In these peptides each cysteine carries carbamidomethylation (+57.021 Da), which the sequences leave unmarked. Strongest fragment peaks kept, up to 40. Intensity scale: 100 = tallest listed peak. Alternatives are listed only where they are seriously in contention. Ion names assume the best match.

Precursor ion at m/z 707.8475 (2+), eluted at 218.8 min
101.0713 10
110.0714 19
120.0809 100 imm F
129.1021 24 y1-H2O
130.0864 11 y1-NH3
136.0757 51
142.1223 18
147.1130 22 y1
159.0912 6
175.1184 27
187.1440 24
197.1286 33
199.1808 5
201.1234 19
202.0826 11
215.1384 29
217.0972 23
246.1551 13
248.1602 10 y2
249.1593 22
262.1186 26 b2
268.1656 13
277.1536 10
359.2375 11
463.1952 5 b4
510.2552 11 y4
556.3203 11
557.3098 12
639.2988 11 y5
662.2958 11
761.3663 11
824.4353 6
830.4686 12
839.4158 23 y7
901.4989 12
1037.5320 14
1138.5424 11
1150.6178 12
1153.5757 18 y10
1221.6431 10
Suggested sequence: FNSNISIEDFTK, probability 0.99
Molecular formula: C63H95N15O22; Precursor error: +2.0 ppm; Matched intensity: 36%; Bond coverage: 7 of 11; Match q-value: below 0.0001

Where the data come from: In terms of species, the sample is from Trichoplax sp. H2. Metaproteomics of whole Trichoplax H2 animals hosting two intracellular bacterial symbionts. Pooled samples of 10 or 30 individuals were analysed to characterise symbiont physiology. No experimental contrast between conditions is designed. Sample details: material: whole animals. The proteins underwent trypsin digestion. Fragmentation: HCD; instrument: Q Exactive.